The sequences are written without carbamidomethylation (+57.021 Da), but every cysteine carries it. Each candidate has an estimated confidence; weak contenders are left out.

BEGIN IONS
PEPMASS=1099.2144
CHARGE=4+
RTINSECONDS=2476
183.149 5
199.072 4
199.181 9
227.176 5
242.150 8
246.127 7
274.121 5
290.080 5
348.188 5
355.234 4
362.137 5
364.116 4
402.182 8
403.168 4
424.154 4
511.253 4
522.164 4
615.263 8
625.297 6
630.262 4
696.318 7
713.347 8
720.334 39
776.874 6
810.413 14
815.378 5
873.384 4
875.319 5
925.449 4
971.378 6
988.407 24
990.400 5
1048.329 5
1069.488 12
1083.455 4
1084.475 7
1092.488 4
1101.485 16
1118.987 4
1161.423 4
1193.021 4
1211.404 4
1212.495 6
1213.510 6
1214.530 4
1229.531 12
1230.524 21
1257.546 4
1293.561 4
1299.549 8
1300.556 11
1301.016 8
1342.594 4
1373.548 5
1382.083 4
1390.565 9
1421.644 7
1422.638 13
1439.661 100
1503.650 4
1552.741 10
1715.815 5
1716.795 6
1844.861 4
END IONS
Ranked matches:
  ILQDNECDIECLQYSEM[+15.9949]CTMEYIPLCGSDGKNYSNK | 0.85
  ILQDNECDIECLQYSEMCTM[+15.9949]EYIPLCGSDGKNYSNK | 0.10
Too few site-determining ions to place the modification firmly.
Modified residues: oxidation on M17; Molecular formula: C181H281N47O68S6; Monoisotopic mass: 4392.8299 Da; Cleavages seen: 24 of 35; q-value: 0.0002; Measured neutral mass: 4392.828 Da; Residues the ladder does not order: D4-E6, S15-M17, C18-M20, G27-S28, G30-K31, S34-K36
Marked peaks (best match): 199.18 a2, 227.18 b2, 242.15 internal LQ, 246.13 internal CL-CO, 274.12 internal CL, 290.08 internal EC, 348.19 y3, 355.23 b3, 362.14 internal TME, 364.12 internal SEM[+15.9949], 402.18 internal CLQ, 403.17 internal IEC, 424.15 internal MEY, 511.25 y4, 615.26 y11 2+, 625.30 y5, 696.32 b6-NH3, 713.35 b6, 720.33 y13 2+, 776.87 y14 2+, 810.41 y7, 873.38 b7, 925.45 y8, 971.38 b8-NH3, 988.41 b8, 1069.49 y10, 1084.48 b9-NH3, 1101.49 b9, 1118.99 y19 2+, 1212.50 y11-NH3, 1213.51 b10-NH3, 1229.53 y11, 1230.52 b10, 1300.56 y22 2+, 1342.59 y12, 1373.55 b11-NH3, 1382.08 y23 2+, 1390.57 b11, 1421.64 y13-H2O, 1422.64 y13-NH3, 1439.66 y13, 1503.65 b12, 1552.74 y14, 1715.82 y15, 1844.86 y16

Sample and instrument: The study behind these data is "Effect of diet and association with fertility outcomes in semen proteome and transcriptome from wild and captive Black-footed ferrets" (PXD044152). Sample: Mustela nigripes. Semen pellets lysed in RIPA buffer with protease/phosphatase inhibitors; S-Trap tryptic digestion; C18 nanoLC (60 min) on Orbitrap Exploris 480, data-dependent top-30 HCD acquisition; label-free quantification with MSFragger/IonQuant. Recorded for this sample: material: semen (pooled by diet group); method: C18 nanoLC 60 min, Orbitrap Exploris 480, data-dependent acquisition. The enzyme used for digestion was trypsin.